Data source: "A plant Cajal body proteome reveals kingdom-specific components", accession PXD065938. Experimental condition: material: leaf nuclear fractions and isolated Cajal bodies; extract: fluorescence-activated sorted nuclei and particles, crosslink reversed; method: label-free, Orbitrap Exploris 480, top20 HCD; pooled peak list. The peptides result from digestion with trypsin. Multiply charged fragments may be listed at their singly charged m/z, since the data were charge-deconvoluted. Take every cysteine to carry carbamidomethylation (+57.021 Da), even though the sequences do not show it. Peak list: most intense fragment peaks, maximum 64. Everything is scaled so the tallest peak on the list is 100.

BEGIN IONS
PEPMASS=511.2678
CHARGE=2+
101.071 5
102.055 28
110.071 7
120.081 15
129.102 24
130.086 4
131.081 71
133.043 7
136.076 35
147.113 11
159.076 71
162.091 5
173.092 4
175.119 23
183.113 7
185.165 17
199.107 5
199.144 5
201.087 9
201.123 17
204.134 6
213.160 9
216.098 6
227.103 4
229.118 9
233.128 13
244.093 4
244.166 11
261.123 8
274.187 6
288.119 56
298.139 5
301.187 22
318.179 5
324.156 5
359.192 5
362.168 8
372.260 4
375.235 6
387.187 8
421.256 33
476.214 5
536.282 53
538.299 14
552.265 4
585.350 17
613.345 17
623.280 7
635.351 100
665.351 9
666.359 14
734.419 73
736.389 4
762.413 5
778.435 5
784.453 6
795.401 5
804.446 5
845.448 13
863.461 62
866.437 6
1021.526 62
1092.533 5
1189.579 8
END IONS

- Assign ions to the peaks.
  imm. E (102.06) | imm. F (120.08) | a2 (131.08) | b2 (159.08) | int. AE-CO (173.09) | y1 (175.12) | int. VV (199.14) | int. AE (201.09) | int. EV-CO (201.12) | int. EV (229.12) | y2 (274.19) | b3 (288.12) | y5²⁺ (318.18) | a4 (359.19) | b4 (387.19) | y3 (421.26) | y4 (536.28) | y5 (635.35) | y6 (734.42) | y7-H2O (845.45) | y7 (863.46) | precursor (1021.53)

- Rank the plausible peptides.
  SAEVVDFVR 99%